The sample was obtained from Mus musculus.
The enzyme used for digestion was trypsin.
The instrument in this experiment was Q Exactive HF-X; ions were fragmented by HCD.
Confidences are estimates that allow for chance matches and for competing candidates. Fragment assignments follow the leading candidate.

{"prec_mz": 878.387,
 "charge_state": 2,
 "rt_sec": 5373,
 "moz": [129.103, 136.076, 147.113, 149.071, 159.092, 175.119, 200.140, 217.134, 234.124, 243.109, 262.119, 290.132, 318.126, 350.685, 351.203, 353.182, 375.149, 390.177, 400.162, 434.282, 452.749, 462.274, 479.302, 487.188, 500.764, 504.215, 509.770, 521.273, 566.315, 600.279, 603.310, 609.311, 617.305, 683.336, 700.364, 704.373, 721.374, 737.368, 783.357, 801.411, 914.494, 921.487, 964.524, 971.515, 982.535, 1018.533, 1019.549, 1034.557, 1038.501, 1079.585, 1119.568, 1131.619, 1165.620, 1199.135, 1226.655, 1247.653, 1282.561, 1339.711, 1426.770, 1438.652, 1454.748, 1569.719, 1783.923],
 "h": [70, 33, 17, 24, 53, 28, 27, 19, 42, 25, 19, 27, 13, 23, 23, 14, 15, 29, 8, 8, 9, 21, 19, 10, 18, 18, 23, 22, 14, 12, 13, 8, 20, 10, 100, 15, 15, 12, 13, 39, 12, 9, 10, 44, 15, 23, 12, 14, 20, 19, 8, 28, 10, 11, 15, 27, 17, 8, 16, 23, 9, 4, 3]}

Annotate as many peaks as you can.
147.113 y1 +K; 609.311 y4 +EWF; 737.368 y5 +Q; 1038.501 y8 +SDV; 1282.561 y10 +DE; 1438.652 y12 +GV; 1569.719 y13 +M; 318.126 b2 +WM; 375.149 b3 +G; 129.103 y1-H2O; 290.132 a2; 159.092 immonium W

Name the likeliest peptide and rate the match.
WMGVDESDVQEWFK (0.99)

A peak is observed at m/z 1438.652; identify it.
m/z: 1438.652 | Ion: y12 | Description: the last 12 residues (GVDESDVQEWFK), charge 1+

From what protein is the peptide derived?
Homeobox protein GPBOX (Rhox9, Q9EQM5), residues 187 to 200.

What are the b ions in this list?
b2 and b3.